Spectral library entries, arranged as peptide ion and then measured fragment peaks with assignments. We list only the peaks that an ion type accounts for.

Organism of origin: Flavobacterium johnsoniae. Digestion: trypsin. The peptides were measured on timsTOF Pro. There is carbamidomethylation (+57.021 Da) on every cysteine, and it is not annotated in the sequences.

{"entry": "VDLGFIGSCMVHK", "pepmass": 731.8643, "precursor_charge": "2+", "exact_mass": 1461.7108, "data": {"248.072": [4, "int SC"], "284.175": [16, "y2"], "318.179": [7, "int LGF"], "367.199": [5, "b4-H2O"], "385.211": [19, "b4"], "405.215": [8, "int FIGS"], "433.209": [19, "int DLGF"], "466.221": [3, "y8²⁺"], "504.280": [8, "a5"], "532.278": [34, "b5"], "568.272": [11, "y10²⁺"], "624.813": [20, "y11²⁺"], "645.355": [6, "b6"], "674.312": [4, "y5"], "682.332": [6, "y12²⁺"], "761.336": [19, "y6"], "800.350": [5, "y7-H2O"], "818.363": [100, "y7"], "931.445": [67, "y8"], "1078.521": [31, "y9"], "1080.497": [4, "b10"], "1135.533": [42, "y10"], "1363.636": [4, "y12"], "1462.714": [79, "prec"]}}
P(correct): 99%

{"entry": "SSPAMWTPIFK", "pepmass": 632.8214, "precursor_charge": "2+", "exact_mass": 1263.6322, "data": {"294.181": [11, "y2"], "300.136": [32, "int PAM"], "343.162": [23, "b4"], "387.172": [12, "int SPAM"], "419.174": [13, "int MWT"], "504.319": [89, "y4"], "545.794": [76, "y9²⁺"], "546.295": [100, "y9²⁺ M+1"], "605.356": [13, "y5"], "624.300": [17, "prec-NH3²⁺"], "791.444": [65, "y6"], "922.484": [79, "y7"], "993.535": [54, "y8"], "1177.621": [12, "y10"]}}
P(correct): 99%

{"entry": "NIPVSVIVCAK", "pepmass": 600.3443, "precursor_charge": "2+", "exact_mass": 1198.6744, "data": {"378.185": [2, "y3"], "477.245": [7, "y4"], "590.332": [9, "y5"], "595.382": [11, "int PVSVIV"], "689.400": [15, "y6"], "776.434": [52, "y7"], "875.493": [8, "y8"], "972.555": [100, "y9"]}}
P(correct): 99%

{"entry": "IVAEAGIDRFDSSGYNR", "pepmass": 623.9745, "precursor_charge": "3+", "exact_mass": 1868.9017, "data": {"213.157": [4, "b2"], "284.194": [5, "b3"], "452.224": [3, "y3"], "484.278": [2, "b5"], "509.250": [2, "y4"], "596.273": [3, "y5"], "608.774": [3, "y10²⁺"], "683.300": [3, "y6"], "693.824": [1, "y12²⁺"], "793.876": [3, "y14²⁺"], "820.867": [2, "y15-NH3²⁺"], "945.414": [2, "y8"], "1657.754": [100, "y15"], "1756.826": [23, "y16"]}}
P(correct): 99%

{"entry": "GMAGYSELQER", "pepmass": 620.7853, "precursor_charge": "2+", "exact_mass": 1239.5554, "data": {"260.109": [7, "b3"], "304.158": [11, "y2"], "317.121": [4, "b4"], "415.192": [17, "y3-NH3"], "432.222": [9, "y3"], "526.754": [8, "y9²⁺"], "528.279": [10, "y4-NH3"], "545.302": [35, "y4"], "674.345": [24, "y5"], "678.266": [6, "b7-H2O"], "744.341": [16, "y6-NH3"], "761.374": [100, "y6"], "924.447": [60, "y7"], "963.466": [8, "y8-H2O"], "981.465": [65, "y8"], "1052.501": [26, "y9"]}}
P(correct): 99%